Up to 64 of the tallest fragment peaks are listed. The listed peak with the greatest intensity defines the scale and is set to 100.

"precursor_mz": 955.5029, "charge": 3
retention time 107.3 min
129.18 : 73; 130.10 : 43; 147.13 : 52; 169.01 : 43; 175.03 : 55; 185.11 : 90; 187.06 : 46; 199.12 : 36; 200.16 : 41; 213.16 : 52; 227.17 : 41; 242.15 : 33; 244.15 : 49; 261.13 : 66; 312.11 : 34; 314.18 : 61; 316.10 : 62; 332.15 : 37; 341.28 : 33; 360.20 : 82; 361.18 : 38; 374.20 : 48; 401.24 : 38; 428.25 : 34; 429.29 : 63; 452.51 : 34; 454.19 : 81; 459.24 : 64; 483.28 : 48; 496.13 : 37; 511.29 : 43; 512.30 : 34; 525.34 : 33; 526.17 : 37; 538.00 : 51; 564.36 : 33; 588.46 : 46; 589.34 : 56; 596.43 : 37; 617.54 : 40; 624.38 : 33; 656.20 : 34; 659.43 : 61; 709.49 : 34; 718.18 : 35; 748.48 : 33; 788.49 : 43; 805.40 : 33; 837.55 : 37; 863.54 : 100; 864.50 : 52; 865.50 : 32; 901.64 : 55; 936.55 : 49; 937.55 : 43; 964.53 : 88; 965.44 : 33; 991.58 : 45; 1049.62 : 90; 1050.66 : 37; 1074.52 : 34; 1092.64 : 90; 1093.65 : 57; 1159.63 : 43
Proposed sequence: SAPSFVFAGPSGVLIGEGVQTGFATIAGAR
Est. probability: 90%
Formula: C130H202N34O39
Calculated mass: 2863.4868 Da
Precursor mass error: +0.0 ppm
Share of listed intensity explained: 23%
Observed mass: 2863.487 Da
Order taken from the database: S1-V6, F7-I15, G16-G18, G22-F23, T25-I26, A27-A29
Ion assignments:
y_1 175.03
y_4 374.20
y_6 588.46
b_6 589.34
y_7 659.43
y_15²⁺ 718.18
b_18²⁺ 837.55
y_9 863.54
y_10 964.53
y_10 13C 965.44
y_11 1092.64
y_11 13C 1093.65

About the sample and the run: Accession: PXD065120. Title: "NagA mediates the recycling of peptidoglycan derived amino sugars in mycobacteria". Taxon: Mycolicibacterium smegmatis. Sample details: material: whole cells; medium: Middlebrook 7H9; time: mid-exponential phase (OD600 0.8); genotype: nagA deletion mutant. Protease used: trypsin. Mass spectrometer: Orbitrap Fusion. The fragment scans are low resolution (about ±0.5 m/z).